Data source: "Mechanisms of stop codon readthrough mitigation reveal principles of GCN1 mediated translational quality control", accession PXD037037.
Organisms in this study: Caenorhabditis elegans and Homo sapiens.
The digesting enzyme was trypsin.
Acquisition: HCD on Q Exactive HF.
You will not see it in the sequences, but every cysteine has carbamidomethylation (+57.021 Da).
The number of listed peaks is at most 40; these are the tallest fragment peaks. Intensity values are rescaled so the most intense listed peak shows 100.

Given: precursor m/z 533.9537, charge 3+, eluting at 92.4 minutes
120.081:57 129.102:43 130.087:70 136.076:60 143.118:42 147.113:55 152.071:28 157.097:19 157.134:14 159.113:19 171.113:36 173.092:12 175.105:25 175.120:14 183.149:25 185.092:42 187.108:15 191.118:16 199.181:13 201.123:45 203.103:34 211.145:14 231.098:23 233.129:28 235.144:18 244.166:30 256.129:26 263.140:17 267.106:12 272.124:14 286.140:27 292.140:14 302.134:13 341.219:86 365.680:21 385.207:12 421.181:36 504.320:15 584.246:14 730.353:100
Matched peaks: y1-H2O = 129.10, y1-NH3 = 130.09, immonium Y = 136.08, y1 = 147.11, a2 = 175.11, b2-H2O = 185.09, b2 = 203.10, b3-H2O = 256.13, VDG internal = 272.12, DGL internal = 286.14, PGH internal = 292.14, y6++ = 365.68, AVVD internal = 385.21, PGHE internal = 421.18, PGHEY internal = 584.25, y6 = 730.35
Putative peptide: TTAVVDGLIPGHEYK [uncertain, 60%] / another sequence or form [uncertain, 40%]
Precursor neutral mass: 1598.839 Da